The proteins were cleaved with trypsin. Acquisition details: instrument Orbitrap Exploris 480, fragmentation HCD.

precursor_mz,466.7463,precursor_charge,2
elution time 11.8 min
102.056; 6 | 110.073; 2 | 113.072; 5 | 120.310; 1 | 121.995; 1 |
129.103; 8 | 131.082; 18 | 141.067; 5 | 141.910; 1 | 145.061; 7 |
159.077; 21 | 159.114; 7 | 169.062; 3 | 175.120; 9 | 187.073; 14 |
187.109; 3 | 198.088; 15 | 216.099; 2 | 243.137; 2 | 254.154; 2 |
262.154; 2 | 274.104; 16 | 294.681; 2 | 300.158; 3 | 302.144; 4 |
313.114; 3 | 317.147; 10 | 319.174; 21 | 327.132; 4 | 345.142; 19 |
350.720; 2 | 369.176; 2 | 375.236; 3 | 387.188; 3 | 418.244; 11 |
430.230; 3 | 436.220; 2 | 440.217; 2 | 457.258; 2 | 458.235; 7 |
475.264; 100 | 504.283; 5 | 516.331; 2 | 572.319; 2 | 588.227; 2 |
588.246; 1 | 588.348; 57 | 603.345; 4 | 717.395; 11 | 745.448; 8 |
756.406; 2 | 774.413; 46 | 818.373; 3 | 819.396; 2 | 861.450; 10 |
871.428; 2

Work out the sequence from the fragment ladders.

The uncharged mass of the precursor at m/z 466.7463 (2+) is 931.478 Da.

y ions in order from the C-terminus, measured from water plus a proton (19.018):
y1 175.120: +156.102 = R
y2 262.154: +87.034 = S
y3 319.174: +57.020 = G
y4 418.244: +99.070 = V
y5 475.264: +57.020 = G
y6 588.348: +113.084 = L/I
y7 717.395: +129.047 = E
y8 774.413: +57.018 = G
y9 861.450: +87.037 = S
The whole peptide (MH+) lies 71.04 above the last y ion, matching A

The b ions, taken from the N-terminus, build up from a proton (1.007):
b2 159.077: +158.070 = a gap (could be A + S, or G + T, in either order)
b3 216.099: +57.022 = G
b4 345.142: +129.043 = E

Peptide: ASGEIGVGSR | calculated mass: 931.472 Da. Telling L from I takes more than these masses.

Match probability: 99%
Peak assignments:
ion	m/z
imm(E)	102.056
a2	131.082
b2-H2O	141.067
internal SG	145.061
b2	159.077
internal GE-H2O	169.062
y1	175.120
internal GE	187.073
b3-H2O	198.088
b3	216.099
internal EI	243.137
y2	262.154
internal SGE	274.104
y6^2+	294.681
internal GEI	300.158
y3-NH3	302.144
a4	317.147
y3	319.174
b4-H2O	327.132
b4	345.142
internal SGEI	387.188
y4	418.244
b5-H2O	440.217
y5-H2O	457.258
p-NH3^2+	458.235
y5	475.264
y6	588.348
y7	717.395
y8-H2O	756.406
y8	774.413
y9	861.450